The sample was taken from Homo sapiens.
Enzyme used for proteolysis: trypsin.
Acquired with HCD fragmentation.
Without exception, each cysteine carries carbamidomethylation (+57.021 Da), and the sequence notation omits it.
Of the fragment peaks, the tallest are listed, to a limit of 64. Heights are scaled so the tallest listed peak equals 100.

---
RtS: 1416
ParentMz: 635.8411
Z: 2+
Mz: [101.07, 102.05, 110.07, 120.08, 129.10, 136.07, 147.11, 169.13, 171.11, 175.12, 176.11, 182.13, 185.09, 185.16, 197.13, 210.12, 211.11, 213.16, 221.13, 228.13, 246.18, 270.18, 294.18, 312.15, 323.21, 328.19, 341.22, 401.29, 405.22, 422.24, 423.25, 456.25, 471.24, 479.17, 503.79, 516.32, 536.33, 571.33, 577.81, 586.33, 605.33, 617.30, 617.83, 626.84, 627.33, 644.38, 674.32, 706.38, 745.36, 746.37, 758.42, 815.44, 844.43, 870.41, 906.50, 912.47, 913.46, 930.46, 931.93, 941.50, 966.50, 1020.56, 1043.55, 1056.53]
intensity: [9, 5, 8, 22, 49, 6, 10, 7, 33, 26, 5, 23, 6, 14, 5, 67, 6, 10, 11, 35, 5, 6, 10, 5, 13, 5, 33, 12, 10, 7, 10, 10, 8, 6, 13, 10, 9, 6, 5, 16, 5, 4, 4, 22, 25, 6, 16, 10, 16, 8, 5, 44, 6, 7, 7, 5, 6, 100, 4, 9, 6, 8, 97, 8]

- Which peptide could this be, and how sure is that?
  [Acetyl]-GKLDGNQDLIR
Estimated confidence: confident

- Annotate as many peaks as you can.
  101.07 → Q immonium
175.12 → y1
210.12 → b2-H2O
211.11 → b2-NH3
228.13 → b2
323.21 → b3-H2O
341.22 → b3
401.29 → y3
456.25 → b4
516.32 → y4
577.81 → y10-NH3++
586.33 → y10++
626.84 → precursor-H2O++
627.33 → precursor-NH3++
644.38 → y5
758.42 → y6
815.44 → y7
930.46 → y8
1043.55 → y9

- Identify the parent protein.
  Isocitrate dehydrogenase [NADP], mitochondrial (IDH2, P48735), residues 383 to 393.

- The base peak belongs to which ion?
  For m/z 930.46, the assignment is y8: the last 8 residues (DGNQDLIR), charge 1+.